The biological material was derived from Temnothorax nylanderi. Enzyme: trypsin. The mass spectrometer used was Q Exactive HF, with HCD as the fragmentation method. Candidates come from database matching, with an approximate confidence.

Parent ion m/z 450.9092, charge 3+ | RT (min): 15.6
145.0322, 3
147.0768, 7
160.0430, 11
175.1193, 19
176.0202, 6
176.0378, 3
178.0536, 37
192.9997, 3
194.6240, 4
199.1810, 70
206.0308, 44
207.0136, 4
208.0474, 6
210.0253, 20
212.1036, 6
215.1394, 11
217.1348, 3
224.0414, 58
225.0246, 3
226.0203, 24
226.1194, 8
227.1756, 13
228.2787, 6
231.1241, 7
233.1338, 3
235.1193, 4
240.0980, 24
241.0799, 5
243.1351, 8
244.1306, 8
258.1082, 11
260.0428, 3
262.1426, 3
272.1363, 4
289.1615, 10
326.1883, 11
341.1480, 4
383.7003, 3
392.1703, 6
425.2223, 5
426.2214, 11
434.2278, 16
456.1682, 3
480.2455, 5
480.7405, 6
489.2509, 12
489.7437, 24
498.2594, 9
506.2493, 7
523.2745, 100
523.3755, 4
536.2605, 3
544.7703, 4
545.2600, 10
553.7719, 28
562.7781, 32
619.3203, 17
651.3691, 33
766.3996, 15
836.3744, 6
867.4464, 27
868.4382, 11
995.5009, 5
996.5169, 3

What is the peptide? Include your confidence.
{"IIEQTDKPHNR": "99%"}

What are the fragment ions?
y1 175.1193, y2 289.1615, y3 426.2214, y4 523.2745, y4 2+ 262.1426, y5 651.3691, y5 2+ 326.1883, y6 766.3996, y6 2+ 383.7003, y7 867.4464, y7 2+ 434.2278, y8 995.5009, y8 2+ 498.2594, y9 2+ 562.7781, y10 2+ 619.3203, b2 227.1756, y2-NH3 272.1363, y4-NH3 506.2493, y7-H2O 2+ 425.2223, y8-H2O 2+ 489.2509, y8-NH3 2+ 489.7437, y9-H2O 2+ 553.7719, a2 199.1810, int. IE-CO 215.1394, int. PH 235.1193, int. EQ-H2O 240.0980, int. IE 243.1351, int. DK 244.1306, int. EQ 258.1082

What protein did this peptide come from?
Replicase polyprotein 1a (DBV15_04073, A0A4S2KG74, Temnothorax longispinosus), residues 417 to 427.

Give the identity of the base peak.
For m/z 523.2745, the assignment is y4: the last 4 residues (PHNR), charge 1+.